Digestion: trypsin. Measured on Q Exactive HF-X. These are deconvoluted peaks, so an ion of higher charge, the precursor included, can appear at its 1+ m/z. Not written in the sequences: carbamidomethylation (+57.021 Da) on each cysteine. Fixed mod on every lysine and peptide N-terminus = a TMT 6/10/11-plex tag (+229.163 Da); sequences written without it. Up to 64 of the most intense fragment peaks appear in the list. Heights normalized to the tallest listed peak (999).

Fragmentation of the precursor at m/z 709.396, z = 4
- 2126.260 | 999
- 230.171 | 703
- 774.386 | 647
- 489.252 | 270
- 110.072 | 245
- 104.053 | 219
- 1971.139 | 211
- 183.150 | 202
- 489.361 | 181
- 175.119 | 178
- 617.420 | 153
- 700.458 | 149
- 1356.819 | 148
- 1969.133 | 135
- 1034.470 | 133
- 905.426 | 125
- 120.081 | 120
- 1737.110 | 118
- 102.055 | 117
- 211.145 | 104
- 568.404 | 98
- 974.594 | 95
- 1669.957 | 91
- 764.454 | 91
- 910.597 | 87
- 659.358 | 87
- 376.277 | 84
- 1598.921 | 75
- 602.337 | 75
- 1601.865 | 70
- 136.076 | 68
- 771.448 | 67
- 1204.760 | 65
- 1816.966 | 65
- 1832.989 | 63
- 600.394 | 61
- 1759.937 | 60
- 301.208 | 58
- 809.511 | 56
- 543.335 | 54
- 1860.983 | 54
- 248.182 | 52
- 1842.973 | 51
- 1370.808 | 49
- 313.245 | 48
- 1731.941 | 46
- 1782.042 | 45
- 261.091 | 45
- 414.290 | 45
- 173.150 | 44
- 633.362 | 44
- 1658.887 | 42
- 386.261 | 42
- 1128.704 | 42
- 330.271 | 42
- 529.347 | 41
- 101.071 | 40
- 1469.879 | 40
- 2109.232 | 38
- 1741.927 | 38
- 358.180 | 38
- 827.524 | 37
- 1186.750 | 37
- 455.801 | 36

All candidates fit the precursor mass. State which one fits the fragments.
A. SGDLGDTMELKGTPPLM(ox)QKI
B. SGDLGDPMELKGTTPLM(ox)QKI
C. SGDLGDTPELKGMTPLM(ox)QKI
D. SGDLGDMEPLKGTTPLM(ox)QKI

D, namely SGDLGDMEPLKGTTPLM(ox)QKI. The counts of b and y ions that match are 9 for A, 12 for B, 10 for C and 14 for D.

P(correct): 99%
Assigned peaks: 101.071 (immonium Q), 102.055 (immonium E), 104.053 (immonium M), 230.171 (intact tag), 358.180 (internal PLM(ox)), 489.252 (b3), 489.361 (y2), 568.404 (internal PLK), 600.394 (y3-NH3), 602.337 (b4), 617.420 (y3), 633.362 (internal M(ox)QK), 659.358 (b5), 700.458 (y4-CH4SO), 764.454 (y4), 774.386 (b6), 827.524 (internal PLKGTT), 905.426 (b7), 910.597 (y6-CH4SO), 974.594 (y6), 1034.470 (b8), 1601.865 (b11), 1658.887 (b12), 1731.941 (a13), 1737.110 (y12-CH4SO), 1741.927 (b13-H2O), 1759.937 (b13), 1832.989 (a14), 1842.973 (b14-H2O), 1860.983 (b14)